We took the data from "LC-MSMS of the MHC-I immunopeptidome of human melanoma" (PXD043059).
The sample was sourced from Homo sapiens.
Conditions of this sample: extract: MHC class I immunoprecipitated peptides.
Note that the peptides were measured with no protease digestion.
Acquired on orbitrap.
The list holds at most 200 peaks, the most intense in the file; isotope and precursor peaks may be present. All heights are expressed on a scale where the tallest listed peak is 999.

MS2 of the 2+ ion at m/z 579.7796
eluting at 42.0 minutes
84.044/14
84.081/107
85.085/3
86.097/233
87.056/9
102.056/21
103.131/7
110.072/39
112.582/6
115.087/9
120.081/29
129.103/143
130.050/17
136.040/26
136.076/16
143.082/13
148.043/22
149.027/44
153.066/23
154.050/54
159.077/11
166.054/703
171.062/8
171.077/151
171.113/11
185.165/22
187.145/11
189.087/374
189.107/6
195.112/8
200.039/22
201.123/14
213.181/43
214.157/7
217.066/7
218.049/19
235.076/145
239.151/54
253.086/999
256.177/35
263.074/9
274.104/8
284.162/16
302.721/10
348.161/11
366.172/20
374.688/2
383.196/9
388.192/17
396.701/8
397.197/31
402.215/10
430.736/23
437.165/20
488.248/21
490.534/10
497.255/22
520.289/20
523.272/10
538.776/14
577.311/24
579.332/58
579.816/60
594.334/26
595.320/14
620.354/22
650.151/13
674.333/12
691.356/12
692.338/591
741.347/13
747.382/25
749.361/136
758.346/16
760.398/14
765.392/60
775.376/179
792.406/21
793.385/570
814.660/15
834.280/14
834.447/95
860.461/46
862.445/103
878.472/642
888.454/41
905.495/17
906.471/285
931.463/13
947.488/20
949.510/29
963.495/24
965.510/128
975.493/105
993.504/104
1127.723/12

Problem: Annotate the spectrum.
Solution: 166.054 y1, 253.086 y2, 366.172 y3, 256.177 b2, 520.289 b4, 577.311 b5, 692.338 b6, 793.385 b7, 397.197 b7^2, 906.471 b8, 993.504 b9, 497.255 b9^2, 102.056 y1-CH4SO, 148.043 y1-H2O, 189.087 y2-CH4SO, 235.076 y2-H2O, 348.161 y3-H2O, 239.151 b2-NH3, 402.215 b3-NH3, 674.333 b6-H2O, 775.376 b7-H2O, 388.192 b7-H2O^2, 888.454 b8-H2O, 975.493 b9-H2O, 488.248 b9-H2O^2, 765.392 a7, 878.472 a8, 965.510 a9, 159.077 int. TG, 201.123 int. IS, 274.104 int. TGD, 437.165 int. YTGD, 86.097 imm. L/I, 136.076 imm. Y

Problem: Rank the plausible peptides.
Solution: VRYTGDTISM(+15.99) [99%]

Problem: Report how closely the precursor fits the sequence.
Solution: Since the calculated m/z is 579.7766, the error works out to +5.2 ppm.

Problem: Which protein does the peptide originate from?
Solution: Pre-mRNA-splicing factor SLU7 (SLU7, O95391), residues 315 to 324.

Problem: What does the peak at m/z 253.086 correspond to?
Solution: m/z 253.086 represents y2, namely the last 2 residues (SM), charge 1+.

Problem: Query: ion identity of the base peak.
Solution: The ion y2 accounts for m/z 253.086: the last 2 residues (SM), charge 1+.